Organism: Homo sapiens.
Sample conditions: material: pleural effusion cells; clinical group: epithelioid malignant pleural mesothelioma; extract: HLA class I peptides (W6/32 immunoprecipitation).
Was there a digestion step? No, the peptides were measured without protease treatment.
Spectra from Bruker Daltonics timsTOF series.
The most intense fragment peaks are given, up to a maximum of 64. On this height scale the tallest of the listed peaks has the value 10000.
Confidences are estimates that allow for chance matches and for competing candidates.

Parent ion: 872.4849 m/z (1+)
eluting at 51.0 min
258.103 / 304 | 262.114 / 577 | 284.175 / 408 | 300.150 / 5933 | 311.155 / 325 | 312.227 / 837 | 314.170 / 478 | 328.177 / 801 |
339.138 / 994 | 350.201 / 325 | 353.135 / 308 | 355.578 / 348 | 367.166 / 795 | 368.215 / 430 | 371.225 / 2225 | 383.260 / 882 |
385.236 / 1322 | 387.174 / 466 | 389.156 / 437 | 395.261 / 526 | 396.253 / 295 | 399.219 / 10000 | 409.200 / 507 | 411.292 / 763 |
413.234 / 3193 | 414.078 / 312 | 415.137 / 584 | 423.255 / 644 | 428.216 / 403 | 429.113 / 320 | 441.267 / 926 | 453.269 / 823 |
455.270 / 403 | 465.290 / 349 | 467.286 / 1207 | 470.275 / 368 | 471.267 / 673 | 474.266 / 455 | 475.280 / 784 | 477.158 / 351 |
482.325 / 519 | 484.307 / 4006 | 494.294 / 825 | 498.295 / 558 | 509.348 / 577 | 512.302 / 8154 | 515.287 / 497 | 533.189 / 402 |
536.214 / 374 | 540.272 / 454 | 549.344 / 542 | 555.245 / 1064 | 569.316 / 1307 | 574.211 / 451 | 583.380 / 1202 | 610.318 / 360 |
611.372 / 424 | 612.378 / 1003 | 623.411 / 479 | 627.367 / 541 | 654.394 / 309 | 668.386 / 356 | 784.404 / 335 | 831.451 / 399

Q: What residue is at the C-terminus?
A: It is tryptophan (W).

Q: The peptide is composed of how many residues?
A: Length: 8 residues.

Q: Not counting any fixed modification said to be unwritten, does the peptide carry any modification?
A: No reportable modification.

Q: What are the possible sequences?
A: AEVVLVGW [98%]

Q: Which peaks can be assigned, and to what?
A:
262.114  y(2)
474.266  y(4)
300.150  b(3)
399.219  b(4)
512.302  b(5)
611.372  b(6)
668.386  b(7)
494.294  b(5)-H2O
371.225  a(4)
484.307  a(5)
583.380  a(6)
312.227  int. VVL
328.177  int. EVV
411.292  int. VVLV
441.267  int. EVVL

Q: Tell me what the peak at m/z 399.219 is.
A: The peak at m/z 399.219 is b(4): the first 4 residues (AEVV), charge 1+.

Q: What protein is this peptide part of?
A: Protein orai-3 (ORAI3, Q9BRQ5), residues 164 to 171.